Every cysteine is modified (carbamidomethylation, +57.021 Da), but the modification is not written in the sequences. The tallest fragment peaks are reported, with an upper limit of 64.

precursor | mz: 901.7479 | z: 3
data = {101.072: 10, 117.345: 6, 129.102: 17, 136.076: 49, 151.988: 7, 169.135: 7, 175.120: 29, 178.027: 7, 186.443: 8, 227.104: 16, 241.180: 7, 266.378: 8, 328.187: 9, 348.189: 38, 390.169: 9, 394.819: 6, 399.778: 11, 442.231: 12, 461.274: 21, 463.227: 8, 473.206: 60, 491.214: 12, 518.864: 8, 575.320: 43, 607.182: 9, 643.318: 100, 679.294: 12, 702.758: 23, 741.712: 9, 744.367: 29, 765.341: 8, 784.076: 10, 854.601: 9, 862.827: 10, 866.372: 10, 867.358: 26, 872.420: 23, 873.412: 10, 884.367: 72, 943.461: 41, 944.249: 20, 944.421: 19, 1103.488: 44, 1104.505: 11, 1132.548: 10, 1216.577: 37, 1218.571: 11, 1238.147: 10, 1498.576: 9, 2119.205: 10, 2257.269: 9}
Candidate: HSDVENTTPEYTILCAQTPNAADR, 0.90
Mods: only the fixed ones
Molecular formula: C112H175N33O43S
Calculated mass: 2702.2242 Da
Cleavages seen: 9 of 23
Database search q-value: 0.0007
Precursor neutral mass: 2702.222 Da
Peaks accounted for: 643.318 = y6 | 884.367 = b8 | 136.076 = immonium Y | 1103.488 = y10 | 943.461 = y9 | 1216.577 = y11 | 744.367 = y7 | 175.120 = y1 | 867.358 = b8-NH3 | 872.420 = y8 | 227.104 = int(PE) | 679.294 = b12-NH3 2+ | 491.214 = b9 2+ | 866.372 = b8-H2O | 101.072 = immonium Q | 390.169 = int(PEY) | 463.227 = y9-H2O 2+

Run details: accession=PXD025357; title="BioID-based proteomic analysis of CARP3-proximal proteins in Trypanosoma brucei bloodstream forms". The biological material was derived from Trypanosoma brucei. Recorded for this sample: material: cells; time: bloodstream form. Peptides were generated by digestion with trypsin. The spectra were recorded on Q Exactive. These are deconvoluted peaks, so an ion of higher charge, the precursor included, can appear at its 1+ m/z.